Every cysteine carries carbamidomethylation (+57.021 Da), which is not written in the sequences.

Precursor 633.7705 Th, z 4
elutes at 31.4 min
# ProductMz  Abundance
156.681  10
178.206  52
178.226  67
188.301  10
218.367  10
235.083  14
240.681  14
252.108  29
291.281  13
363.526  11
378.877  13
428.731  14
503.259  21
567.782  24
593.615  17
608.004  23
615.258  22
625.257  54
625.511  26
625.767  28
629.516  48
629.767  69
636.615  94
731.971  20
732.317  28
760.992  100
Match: NHSGNDERDEEDEERESK(gg)SR, probability 90%
Modifications: a diglycine remnant of ubiquitin on K18 | Formula: C95H150N36O46 | Calculated monoisotopic mass: 2531.0505 Da | Error: +0.9 ppm | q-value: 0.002 | From protein: PHD finger protein 6 (PHF6, Q8IWS0) | Species: Homo sapiens | Observed mass: 2531.053 Da | Residues whose order the peaks leave open: N1-H2, G4-D6, E7-D12, E14-R20
Peak labels: 235.083 b2-NH3, 252.108 b2, 503.259 y7++, 567.782 y8++, 629.516 parent-NH3++++, 629.767 parent-NH3++++ iso1, 636.615 y14+++, 731.971 y17+++, 760.992 y18+++

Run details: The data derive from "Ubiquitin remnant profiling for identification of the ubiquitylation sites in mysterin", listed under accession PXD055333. The sample is from Homo sapiens. Experimental condition: strain: HEK293T; material: cells; genotype: mysterin RING finger mutant (H4014N) overexpression; extract: K-ε-GG ubiquitin remnant peptide enrichment. Enzymatic digestion was performed using trypsin. MS/MS on Orbitrap Fusion Lumos, fragmentation by HCD.